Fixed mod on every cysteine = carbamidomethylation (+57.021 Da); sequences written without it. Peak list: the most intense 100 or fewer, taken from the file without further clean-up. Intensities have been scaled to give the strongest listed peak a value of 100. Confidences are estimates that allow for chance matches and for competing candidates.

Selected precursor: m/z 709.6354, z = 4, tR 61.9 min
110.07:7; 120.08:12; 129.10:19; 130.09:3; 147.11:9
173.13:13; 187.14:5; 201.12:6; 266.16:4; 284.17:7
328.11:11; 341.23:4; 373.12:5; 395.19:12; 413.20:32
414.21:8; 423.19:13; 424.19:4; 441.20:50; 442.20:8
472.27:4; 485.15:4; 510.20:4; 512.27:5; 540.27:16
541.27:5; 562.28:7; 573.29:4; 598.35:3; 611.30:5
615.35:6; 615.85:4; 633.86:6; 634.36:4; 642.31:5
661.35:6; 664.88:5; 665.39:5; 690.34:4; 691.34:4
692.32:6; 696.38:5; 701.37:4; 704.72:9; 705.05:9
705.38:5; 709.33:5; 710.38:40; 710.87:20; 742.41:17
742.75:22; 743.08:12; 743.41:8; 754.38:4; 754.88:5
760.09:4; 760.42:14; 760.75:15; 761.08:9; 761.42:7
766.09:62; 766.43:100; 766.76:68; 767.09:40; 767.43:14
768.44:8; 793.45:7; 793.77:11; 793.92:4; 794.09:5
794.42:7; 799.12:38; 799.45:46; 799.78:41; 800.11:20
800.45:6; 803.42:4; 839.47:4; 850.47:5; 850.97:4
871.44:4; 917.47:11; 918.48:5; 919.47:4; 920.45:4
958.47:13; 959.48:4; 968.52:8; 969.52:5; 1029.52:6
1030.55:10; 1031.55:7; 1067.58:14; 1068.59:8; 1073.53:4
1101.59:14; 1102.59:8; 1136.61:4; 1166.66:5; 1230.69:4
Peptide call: (pyro)-QDTLVALRQQLEEVKAINLQMFHK, probability 99%
Mods: cyclisation to pyroglutamate on the N-terminus | Backbone bonds with an ion: 17 of 23 | Protein's organism: Homo sapiens | Observed mass: 2834.512 Da
Fragment annotation:
mz,ion
147.11,y1
284.17,y2
562.28,y4
690.34,y5
803.42,y6
917.47,y7
1030.55,y8
1101.59,y9
615.35,y10++
664.88,y11++
793.92,y13++
850.47,y14++
704.72,y17+++
742.41,y18+++
766.09,y19+++
799.12,y20+++
328.11,b3
441.20,b4
540.27,b5
611.30,b6
1136.61,b10
754.38,b13++
129.10,y1-H2O
130.09,y1-NH3
266.16,y2-H2O
423.19,b4-H2O
413.20,a4
512.27,a5
341.23,int. ALR
110.07,imm H
120.08,imm F
414.21,a4 isotope
424.19,b4-H2O isotope
442.20,b4 isotope
541.27,b5 isotope
615.85,y10++ isotope
665.39,y11++ isotope
705.05,y17+++ isotope
705.38,y17+++ 2nd isotope
742.75,y18+++ isotope
743.08,y18+++ 2nd isotope
743.41,y18+++ 3rd isotope
766.43,y19+++ isotope
766.76,y19+++ 2nd isotope
767.09,y19+++ 3rd isotope
794.42,y13++ isotope
799.45,y20+++ isotope
799.78,y20+++ 2nd isotope
800.11,y20+++ 3rd isotope
850.97,y14++ isotope
918.48,y7 isotope
919.47,y7 2nd isotope
1031.55,y8 isotope
1102.59,y9 isotope

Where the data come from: This one is from Homo sapiens. Digestion: trypsin. These are HCD spectra.